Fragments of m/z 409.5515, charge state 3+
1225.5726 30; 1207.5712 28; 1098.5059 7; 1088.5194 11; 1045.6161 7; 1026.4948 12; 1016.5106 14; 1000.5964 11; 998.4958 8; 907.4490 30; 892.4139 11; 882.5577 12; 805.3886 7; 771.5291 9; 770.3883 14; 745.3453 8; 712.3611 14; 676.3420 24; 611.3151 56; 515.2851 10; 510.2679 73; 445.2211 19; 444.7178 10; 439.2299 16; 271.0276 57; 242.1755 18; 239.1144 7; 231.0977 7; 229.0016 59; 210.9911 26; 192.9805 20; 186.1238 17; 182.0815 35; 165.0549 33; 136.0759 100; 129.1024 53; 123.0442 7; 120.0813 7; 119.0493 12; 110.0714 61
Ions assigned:
136.0759 → imm(Y)
182.0815 → y1
186.1238 → b2
439.2299 → y3
510.2679 → y4
515.2851 → b5
611.3151 → y5
712.3611 → y6
Peptide matches:
#1 GKISETTARTY, 99%
Mods: none
Calculated mass: 1225.6303 Da
Precursor mass error: +2.0 ppm
Cleavages seen: 6 of 10
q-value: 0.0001
Protein: ATP-dependent 6-phosphofructokinase, liver type (PFKL, P17858)
Species: Homo sapiens
Neutral mass: 1225.633 Da

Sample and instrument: Taxonomy: Homo sapiens. Conditions of this sample: material: primary tumor tissue (colon); clinical group: colorectal adenocarcinoma; extract: HLA class I peptides (W6/32 immunoprecipitation). Digestion protocol: none (no protease). The measurements were made on Orbitrap Ascend.